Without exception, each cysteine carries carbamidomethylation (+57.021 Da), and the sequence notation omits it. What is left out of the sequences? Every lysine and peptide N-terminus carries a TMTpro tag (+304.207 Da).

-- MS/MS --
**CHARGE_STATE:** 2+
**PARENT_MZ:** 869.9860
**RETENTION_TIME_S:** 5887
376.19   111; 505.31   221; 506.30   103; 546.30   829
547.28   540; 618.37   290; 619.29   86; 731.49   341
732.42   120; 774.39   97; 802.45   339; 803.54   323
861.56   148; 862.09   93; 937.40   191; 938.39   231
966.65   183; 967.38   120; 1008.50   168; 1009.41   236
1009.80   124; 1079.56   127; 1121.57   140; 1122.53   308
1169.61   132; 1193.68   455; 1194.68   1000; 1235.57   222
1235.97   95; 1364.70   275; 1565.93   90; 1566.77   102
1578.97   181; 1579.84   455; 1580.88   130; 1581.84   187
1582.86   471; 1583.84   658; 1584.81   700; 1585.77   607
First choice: AELLAYLDSAVNR
Estimated confidence: firm, 99%
Modifications: only the fixed ones
Molecular formula: C71[13C]7H128N18[15N]2O24
Precursor mass error: -0.7 ppm
Explained intensity: 30%
Bonds covered: 7 of 12
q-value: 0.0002
From protein: Glycoside hydrolase (KY5_1385c, A0A291Q4G2)
Species: Streptomyces formicae
Stretches of unproven order: L7-D8, S9-R13
Matched peaks:
376.19	b1
505.31	b2
546.30	y5
618.37	b3
619.29	b3 M+1
731.49	b4
732.42	b4 M+1
774.39	y7
802.45	b5
937.40	y8
1008.50	y9
1121.57	y10
1193.68	b8

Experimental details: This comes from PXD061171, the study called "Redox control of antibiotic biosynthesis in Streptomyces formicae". Taxon: Streptomyces formicae. Sample conditions: material: whole-cell biomass; medium: SFM agar; time: 5 days growth. The proteins underwent trypsin digestion. For these measurements the instrument was Orbitrap Eclipse and fragmentation was done by CID. The fragment scans are low resolution (about ±0.5 m/z).